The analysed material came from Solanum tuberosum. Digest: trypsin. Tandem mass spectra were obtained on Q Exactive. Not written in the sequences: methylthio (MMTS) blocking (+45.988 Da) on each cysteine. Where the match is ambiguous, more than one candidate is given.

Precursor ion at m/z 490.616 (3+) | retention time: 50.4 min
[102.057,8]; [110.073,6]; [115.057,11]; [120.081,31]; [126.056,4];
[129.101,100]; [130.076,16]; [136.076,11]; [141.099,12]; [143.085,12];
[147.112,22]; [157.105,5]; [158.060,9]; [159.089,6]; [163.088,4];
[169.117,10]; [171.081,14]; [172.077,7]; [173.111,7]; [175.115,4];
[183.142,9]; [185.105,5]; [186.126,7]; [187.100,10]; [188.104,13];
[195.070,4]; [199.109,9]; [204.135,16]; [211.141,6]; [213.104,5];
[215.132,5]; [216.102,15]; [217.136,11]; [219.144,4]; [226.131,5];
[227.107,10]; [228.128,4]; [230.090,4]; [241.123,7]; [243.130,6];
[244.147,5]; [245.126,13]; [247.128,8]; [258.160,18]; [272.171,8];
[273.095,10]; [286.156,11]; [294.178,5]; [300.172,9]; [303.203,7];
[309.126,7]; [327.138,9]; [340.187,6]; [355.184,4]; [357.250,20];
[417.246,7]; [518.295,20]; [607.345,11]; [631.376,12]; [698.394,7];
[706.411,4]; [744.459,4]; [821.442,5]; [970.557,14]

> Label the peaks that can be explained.
147.112 y1 | 518.295 y5 | 204.135 y2 | 970.557 y9 | 245.126 a3 | 188.104 a2 | 631.376 y6 | 303.203 y3 | 186.126 y2-H2O | 417.246 y4 | 340.187 internal-PEI | 355.184 b7-NH3^2 | 744.459 y7

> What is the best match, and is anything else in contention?
NTGVKPEILTNVGK, almost certain, 99%

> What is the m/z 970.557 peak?
What appears at m/z 970.557 is y9, namely the last 9 residues (PEILTNVGK), charge 1+.

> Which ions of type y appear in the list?
y1, y2, y3, y4, y5, y6, y7 and y9.

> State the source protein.
oxoglutarate dehydrogenase (succinyl-transferring) (KY290_025718, A0ABQ7UUG9), residues 590 to 603; it is shared, with other genes numbering 1.